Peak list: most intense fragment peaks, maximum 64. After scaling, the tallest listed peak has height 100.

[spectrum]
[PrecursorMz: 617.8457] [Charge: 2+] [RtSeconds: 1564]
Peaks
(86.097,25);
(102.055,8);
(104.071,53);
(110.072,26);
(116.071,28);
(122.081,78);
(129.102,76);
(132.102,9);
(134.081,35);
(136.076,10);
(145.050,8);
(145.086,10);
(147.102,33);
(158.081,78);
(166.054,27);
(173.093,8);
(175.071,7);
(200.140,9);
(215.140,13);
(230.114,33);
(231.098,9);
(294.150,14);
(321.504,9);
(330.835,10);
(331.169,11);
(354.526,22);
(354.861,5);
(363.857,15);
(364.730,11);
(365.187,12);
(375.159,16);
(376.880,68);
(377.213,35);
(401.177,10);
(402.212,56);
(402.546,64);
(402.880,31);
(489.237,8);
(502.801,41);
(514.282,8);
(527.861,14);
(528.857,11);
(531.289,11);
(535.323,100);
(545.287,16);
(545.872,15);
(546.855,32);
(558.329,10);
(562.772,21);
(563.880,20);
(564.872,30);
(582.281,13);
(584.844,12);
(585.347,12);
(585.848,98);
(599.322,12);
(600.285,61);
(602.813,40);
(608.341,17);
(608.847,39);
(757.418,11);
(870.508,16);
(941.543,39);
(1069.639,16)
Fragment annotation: y(1) +M[+15.9949] = 166.05, y(2) +K = 294.15, y(3) +A = 365.19, y(8)^2 = 502.80, b(2) +TE = 231.10, b(6) = 757.42, b(7) +L = 870.51, b(8) +A = 941.54, b(9) +K = 1069.64, b(9)^2 = 535.32, p-CH4SO^2 = 585.85, p-H2O^2 = 608.85, immonium L/I = 86.10, immonium E = 102.06
Call: TEIREKLAKM[+15.9949]
Conf.: almost certain, 98%
Modifications: oxidation on M10
Molecular formula: C52H95N15O17S
Error: +1.4 ppm
Matched intensity: 27%
Bond coverage: 5 of 9
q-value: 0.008
Precursor neutral mass: 1233.677 Da

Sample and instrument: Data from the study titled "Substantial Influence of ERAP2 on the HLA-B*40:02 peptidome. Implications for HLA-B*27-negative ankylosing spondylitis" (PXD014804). The analysed material came from Homo sapiens. The sample: strain: HMy2.C1R transfected with HLA-B*40:02; material: B lymphoblastoid cells; extract: HLA class I-bound peptides (W6/32 immunoaffinity, acid elution). Sample preparation did not include digestion with a protease. Note that the data were acquired on Q Exactive with HCD fragmentation.